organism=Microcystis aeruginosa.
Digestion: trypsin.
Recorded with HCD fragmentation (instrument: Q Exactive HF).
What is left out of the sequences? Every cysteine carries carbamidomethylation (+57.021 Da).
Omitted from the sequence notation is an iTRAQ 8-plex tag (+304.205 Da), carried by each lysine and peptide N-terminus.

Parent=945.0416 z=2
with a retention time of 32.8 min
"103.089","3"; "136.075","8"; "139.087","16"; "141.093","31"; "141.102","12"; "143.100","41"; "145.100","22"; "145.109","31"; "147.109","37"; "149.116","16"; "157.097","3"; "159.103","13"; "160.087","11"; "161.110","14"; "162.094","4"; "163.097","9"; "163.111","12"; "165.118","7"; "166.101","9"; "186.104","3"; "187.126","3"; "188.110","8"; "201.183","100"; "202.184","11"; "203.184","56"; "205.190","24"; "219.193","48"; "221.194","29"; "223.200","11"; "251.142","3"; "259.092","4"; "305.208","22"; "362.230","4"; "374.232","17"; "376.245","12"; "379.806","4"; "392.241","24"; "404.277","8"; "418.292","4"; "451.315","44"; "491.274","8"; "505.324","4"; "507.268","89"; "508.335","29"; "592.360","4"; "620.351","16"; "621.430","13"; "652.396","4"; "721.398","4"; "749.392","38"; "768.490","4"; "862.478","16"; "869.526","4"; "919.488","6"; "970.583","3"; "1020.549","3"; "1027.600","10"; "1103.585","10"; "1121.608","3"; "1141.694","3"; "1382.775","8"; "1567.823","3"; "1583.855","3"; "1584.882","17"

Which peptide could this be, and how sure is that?
SDIELGTTFLGK
Estimated confidence: 0.99

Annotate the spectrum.
tag ion 305.208 | b1 392.241 | y1 451.315 | b2 507.268 | y2 508.335 | a3 592.360 | b3 620.351 | y3 621.430 | a4 721.398 | b4 749.392 | y4 768.490 | b5 862.478 | y5 869.526 | b6 919.488 | y6 970.583 | b7 1020.549 | y7 1027.600 | b8-H2O 1103.585 | b8 1121.608

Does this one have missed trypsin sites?
Zero missed sites.

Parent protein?
Isopentenyl-diphosphate delta-isomerase (fni, B0JHR7), residues 51 to 62.

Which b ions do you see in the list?
b1, b2, b3, b4, b5, b6, b7 and b8.

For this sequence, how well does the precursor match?
With a calculated m/z of 945.0456, the error comes to -4.3 ppm.